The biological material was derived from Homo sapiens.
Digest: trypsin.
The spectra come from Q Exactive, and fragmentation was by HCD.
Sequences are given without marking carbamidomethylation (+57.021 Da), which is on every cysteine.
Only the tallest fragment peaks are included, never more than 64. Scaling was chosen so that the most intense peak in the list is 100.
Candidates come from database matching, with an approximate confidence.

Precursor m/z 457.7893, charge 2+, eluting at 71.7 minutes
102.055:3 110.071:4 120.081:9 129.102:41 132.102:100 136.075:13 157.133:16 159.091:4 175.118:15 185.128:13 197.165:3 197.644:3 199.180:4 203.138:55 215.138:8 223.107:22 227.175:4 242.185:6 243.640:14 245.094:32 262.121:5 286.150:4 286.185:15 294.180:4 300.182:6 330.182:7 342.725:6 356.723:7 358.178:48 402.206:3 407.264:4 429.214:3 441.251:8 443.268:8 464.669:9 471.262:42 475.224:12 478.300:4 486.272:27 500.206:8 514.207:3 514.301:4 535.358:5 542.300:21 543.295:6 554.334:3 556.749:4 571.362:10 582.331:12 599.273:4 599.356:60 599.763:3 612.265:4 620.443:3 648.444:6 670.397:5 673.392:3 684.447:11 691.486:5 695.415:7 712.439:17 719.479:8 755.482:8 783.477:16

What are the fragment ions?
m/z 132.10: y1
m/z 203.14: y2
m/z 673.39: y6
m/z 242.19: b2
m/z 486.27: b4
m/z 243.64: b4^2
m/z 599.36: b5
m/z 300.18: b5^2
m/z 712.44: b6
m/z 356.72: b6^2
m/z 783.48: b7
m/z 185.13: y2-H2O
m/z 535.36: b5-CH4SO
m/z 582.33: b5-NH3
m/z 648.44: b6-CH4SO
m/z 695.42: b6-NH3
m/z 719.48: b7-CH4SO
m/z 571.36: a5
m/z 684.45: a6
m/z 755.48: a7
m/z 358.18: internal-LPM[Oxidation]
m/z 471.26: internal-LPM[Oxidation]I
m/z 542.30: internal-PM[Oxidation]ILA

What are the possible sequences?
KLPM[Oxidation]ILAL (near certain)

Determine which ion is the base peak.
The peak at m/z 132.102 belongs to y1, i.e. the last residue (L), charge 1+.

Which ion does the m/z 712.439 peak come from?
For m/z 712.439, the assignment is b6: the first 6 residues (KLPMIL), charge 1+.